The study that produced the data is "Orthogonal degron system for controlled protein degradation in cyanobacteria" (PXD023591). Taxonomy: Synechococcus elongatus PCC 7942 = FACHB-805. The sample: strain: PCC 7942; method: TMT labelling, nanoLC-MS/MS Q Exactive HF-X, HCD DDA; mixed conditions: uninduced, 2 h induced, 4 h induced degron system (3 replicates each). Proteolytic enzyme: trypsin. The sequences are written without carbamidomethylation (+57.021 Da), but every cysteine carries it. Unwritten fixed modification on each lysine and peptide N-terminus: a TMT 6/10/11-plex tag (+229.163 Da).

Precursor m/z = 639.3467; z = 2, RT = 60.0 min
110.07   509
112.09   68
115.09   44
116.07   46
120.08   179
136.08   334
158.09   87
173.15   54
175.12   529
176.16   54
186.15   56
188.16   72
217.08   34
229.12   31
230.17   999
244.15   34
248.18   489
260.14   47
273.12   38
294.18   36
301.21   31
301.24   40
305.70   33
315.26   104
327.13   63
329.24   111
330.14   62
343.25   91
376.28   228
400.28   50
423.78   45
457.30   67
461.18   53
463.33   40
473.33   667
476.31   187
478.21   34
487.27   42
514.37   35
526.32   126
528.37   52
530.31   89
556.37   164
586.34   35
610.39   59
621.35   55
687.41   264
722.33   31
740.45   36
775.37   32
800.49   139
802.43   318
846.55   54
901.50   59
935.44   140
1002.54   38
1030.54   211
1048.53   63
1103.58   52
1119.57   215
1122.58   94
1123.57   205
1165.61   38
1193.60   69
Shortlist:
* LGGVMIMGDR [0.99]
Mass error: -3.6 ppm
Bonds covered: 7 of 9
From protein: Mg-protoporphyrin IX chelatase (Synpcc7942_0583, Q31QQ4)
Peak assignments: 112.09 = R-NH3 immonium; 158.09 = y(1)-NH3+; 175.12 = y(1)+; 230.17 = tag ion; 273.12 = y(2)-NH3+; 315.26 = a(1)+; 330.14 = y(3)-NH3+; 343.25 = b(1)+; 400.28 = b(2)+; 457.30 = b(3)+; 461.18 = y(4)-NH3+; 478.21 = y(4)+; 528.37 = a(4)+; 556.37 = b(4)+; 687.41 = b(5)+; 722.33 = y(6)+; 800.49 = b(6)+; 935.44 = y(9)+; 1103.58 = b(9)+
Looks chimeric with: VFPGGDVEYLHPK, charge 3, m/z 639.36; its peaks: 376.28 = y(1)+; 473.33 = y(2)+; 476.31 = b(2)+; 610.39 = y(3)+; 802.43 = b(6)+; 901.50 = b(7)+; 1030.54 = b(8)+; 1193.60 = b(9)+